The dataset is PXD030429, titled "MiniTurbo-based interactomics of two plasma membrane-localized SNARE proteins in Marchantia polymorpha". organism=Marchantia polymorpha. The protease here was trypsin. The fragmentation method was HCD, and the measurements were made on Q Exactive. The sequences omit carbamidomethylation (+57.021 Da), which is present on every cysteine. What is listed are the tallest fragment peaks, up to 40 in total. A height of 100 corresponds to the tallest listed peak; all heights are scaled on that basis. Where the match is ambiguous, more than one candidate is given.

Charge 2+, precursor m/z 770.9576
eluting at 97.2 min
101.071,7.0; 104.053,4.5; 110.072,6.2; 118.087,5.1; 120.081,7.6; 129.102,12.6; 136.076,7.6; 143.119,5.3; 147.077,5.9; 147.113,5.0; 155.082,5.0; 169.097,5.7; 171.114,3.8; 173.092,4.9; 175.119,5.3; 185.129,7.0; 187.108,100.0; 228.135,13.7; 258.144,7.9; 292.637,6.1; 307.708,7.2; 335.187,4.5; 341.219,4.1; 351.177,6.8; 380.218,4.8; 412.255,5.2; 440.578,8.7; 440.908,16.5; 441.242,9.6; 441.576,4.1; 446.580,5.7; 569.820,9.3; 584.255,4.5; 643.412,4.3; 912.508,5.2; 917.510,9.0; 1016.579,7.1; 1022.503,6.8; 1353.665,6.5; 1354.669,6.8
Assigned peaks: {"147.113": "y(1)", "917.510": "y(10)", "1016.579": "y(11)", "185.129": "b(2)", "412.255": "b(4)", "129.102": "y(1)-H2O", "101.071": "imm(Q)"}
Peptide call: LAVQLVSGGAGVKDVK (good, 90%)
Molecular formula: C68H121N19O21
Calculated mass: 1539.8984 Da
Mass error: +1.4 ppm
Explained intensity: 15%
Cleavages seen: 5 of 15
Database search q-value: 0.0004
Precursor neutral mass: 1539.901 Da
Residues whose order the peaks leave open: L1-A2, V3-Q4, S7-V15